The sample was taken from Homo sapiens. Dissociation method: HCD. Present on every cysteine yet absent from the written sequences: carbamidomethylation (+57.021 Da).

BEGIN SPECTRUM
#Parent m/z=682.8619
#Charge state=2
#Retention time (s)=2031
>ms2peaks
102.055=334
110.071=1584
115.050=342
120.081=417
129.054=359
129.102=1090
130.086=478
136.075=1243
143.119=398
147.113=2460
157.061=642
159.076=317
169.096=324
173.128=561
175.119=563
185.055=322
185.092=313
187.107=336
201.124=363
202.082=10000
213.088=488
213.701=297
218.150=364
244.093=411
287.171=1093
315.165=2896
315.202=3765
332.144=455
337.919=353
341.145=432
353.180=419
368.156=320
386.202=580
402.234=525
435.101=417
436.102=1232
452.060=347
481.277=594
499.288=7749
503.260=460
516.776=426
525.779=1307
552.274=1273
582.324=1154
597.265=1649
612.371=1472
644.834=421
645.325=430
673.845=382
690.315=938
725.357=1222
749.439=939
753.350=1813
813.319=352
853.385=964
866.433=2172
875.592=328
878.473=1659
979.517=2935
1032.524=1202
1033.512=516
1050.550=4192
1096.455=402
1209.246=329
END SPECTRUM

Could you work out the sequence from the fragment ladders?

A precursor at m/z 682.8619 with charge 2+ means a neutral mass of 1363.709 Da.

Reading the y ions from the C-terminus, with water plus a proton (19.018) as the start:
y1 147.113: +128.095 = K
y2 218.150: +71.037 = A
y3 315.202: +97.052 = P
y4 402.234: +87.032 = S
y5 499.288: +97.054 = P
y6 612.371: +113.083 = L/I
y7 749.439: +137.068 = H
y8 878.473: +129.034 = E
y9 979.517: +101.044 = T
y10 1050.550: +71.033 = A
The last y ion falls 314.17 short of MH+, which corresponds to maybe K + W; order not shown

b series, N-terminal residue first, counted from a proton (1.007):
b2 202.082: +201.075 = maybe N + S; order not shown
b3 315.165: +113.083 = L/I
b4 386.202: +71.037 = A
b? 753.350: +367.148 = a gap (residues unknown)
b? 866.433: +113.083 = L/I

So far the sequence reads (201.075 Da)LATEHLPSPAK, with masses in place of the unread parts. L stands for leucine or isoleucine, which have the same mass.

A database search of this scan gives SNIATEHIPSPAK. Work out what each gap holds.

- SN: calculated 201.075, observed 201.075
Its calculated mass is 1363.710 Da, and the precursor gives 1363.709.

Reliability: firm
Assignments: 147.113 [y1], 218.150 [y2], 315.202 [y3], 402.234 [y4], 499.288 [y5], 612.371 [y6], 749.439 [y7], 878.473 [y8], 979.517 [y9], 1050.550 [y10], 525.779 [y10^2], 582.324 [y11^2], 202.082 [b2], 315.165 [b3], 386.202 [b4], 753.350 [b7], 866.433 [b8], 129.102 [y1-H2O], 130.086 [y1-NH3], 201.124 [y2-NH3], 481.277 [y5-H2O], 516.776 [y10-H2O^2], 185.055 [b2-NH3], 287.171 [a3], 725.357 [a7], 169.096 [int PA], 185.092 [int PS], 353.180 [int PSPA], 368.156 [int TEH], 102.055 [Imm-E], 110.071 [Imm-H]